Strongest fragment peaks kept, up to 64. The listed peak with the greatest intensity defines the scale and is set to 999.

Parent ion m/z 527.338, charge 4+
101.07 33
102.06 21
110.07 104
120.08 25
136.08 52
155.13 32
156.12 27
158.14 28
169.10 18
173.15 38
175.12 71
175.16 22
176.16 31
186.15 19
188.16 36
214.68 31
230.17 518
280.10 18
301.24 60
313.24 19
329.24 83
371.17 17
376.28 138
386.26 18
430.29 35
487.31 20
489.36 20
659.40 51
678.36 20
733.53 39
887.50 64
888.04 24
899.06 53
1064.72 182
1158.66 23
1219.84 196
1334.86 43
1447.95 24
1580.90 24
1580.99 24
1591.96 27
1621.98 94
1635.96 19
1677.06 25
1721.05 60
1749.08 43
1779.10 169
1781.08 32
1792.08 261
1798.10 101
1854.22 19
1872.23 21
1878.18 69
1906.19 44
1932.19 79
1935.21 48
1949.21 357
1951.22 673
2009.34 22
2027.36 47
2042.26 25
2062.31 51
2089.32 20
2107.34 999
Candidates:
* [+229.1629]-VTTQIDK[+229.1629]EK[+229.1629]K[+229.1629], probability 0.90
Calculated monoisotopic mass: 2105.3231 Da | Share of listed intensity explained: 24% | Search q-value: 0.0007 | Protein match: STE20-like serine/threonine-protein kinase (SLK, Q9H2G2) | Location: 675-684 | Organism: Homo sapiens | Residues the ladder does not order: T3-Q4, K7-E8
Explained peaks:
  101.07 immonium Q
  102.06 immonium E
  230.17 whole tag
  301.24 a1
  329.24 b1
  376.28 y1
  430.29 b2
  659.40 b4
  733.53 y2
  887.50 b6
  1219.84 y4
  1334.86 y5
  1447.95 y6
  1677.06 y8

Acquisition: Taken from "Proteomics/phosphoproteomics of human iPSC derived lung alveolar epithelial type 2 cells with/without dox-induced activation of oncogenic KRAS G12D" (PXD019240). The specimen is from Homo sapiens. Conditions of this sample: strain: iPSC line with NKX2-1 GFP and SFTPC tdTomato reporters; material: iPSC-derived alveolar epithelial type 2 cells; genotype: doxycycline-inducible KRAS G12D in AAVS1; extract: whole proteome; tmt mix: doxycycline vs vehicle. The proteins were cleaved with trypsin. The experiment used Q Exactive HF-X as its mass spectrometer. Peaks come from MaxQuant's processed lists, in which most multiply charged fragments are given as 1+.